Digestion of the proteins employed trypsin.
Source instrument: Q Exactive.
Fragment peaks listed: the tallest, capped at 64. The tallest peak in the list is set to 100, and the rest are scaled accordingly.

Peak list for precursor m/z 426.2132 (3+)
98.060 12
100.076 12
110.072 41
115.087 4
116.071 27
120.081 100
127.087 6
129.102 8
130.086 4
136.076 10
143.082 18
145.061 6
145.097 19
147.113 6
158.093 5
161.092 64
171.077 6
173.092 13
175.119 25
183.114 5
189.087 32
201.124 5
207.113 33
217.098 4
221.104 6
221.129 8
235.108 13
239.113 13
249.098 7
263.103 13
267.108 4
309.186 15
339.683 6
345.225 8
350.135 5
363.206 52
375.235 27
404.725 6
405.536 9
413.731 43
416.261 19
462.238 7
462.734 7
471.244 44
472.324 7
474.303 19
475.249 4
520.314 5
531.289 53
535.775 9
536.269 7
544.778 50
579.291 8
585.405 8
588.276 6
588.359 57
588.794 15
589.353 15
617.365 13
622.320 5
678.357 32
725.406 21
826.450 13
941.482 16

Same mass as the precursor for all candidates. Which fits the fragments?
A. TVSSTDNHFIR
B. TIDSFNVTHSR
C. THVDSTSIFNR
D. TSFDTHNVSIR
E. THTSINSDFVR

D
b and y ion matches: 2 for A, 1 for B, 2 for C, 11 for D and 2 for E.

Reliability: 0.99
Labelled peaks: 175.119 y1, 375.235 y3, 474.303 y4, 725.406 y6, 363.206 y6++, 826.450 y7, 413.731 y7++, 941.482 y8, 471.244 y8++, 544.778 y9++, 189.087 b2, 158.093 y1-NH3, 404.725 y7-H2O++, 462.238 y8-H2O++, 462.734 y8-NH3++, 535.775 y9-H2O++, 536.269 y9-NH3++, 579.291 y10-H2O++, 171.077 b2-H2O, 161.092 a2, 183.114 internal SI-H2O, 201.124 internal SI, 207.113 internal SF-CO, 217.098 internal SF-H2O, 221.104 internal TH-H2O, 235.108 internal SF, 239.113 internal TH, 263.103 internal FD, 350.135 internal SFD, 110.072 H immonium, 120.081 F immonium